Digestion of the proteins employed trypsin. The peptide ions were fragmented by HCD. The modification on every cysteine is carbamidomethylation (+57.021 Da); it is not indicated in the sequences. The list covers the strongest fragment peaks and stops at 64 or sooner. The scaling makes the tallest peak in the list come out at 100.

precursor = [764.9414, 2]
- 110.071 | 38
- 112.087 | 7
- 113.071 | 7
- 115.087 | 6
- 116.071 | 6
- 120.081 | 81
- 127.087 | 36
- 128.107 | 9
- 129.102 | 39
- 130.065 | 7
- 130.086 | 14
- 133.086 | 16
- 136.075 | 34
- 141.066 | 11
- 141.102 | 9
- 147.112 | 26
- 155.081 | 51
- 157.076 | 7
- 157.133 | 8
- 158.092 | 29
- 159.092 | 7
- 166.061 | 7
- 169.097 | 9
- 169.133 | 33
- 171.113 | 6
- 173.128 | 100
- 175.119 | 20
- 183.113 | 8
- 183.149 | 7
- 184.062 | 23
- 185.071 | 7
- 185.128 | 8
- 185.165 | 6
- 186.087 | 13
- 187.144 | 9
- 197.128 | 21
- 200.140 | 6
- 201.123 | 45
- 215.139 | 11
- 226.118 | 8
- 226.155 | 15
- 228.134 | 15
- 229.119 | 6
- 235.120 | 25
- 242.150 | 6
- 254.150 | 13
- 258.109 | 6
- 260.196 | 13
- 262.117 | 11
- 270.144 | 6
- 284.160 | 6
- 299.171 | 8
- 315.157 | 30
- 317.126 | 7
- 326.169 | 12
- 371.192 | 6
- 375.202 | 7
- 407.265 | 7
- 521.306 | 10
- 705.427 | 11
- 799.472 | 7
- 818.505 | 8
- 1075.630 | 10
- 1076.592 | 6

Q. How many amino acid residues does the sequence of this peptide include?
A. 14 residues in total.

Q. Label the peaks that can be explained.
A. 120.081 immonium F, 129.102 y1-H2O, 130.086 y1-NH3, 147.112 y1, 173.128 a2, 183.113 b2-H2O, 201.123 b2, 254.150 internal-GPV, 260.196 y2, 299.171 internal-ALN, 326.169 internal-PVE, 371.192 internal-EQL, 375.202 internal-LNF, 407.265 y3, 521.306 y4, 705.427 y6, 818.505 y7

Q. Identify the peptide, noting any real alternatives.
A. SIGPVEQLALNFIK
ID confidence: 99%

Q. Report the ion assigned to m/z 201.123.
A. At m/z 201.123: b2, corresponding to the first 2 residues (SI), charge 1+.

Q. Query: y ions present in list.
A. y1, y2, y3, y4, y6 and y7.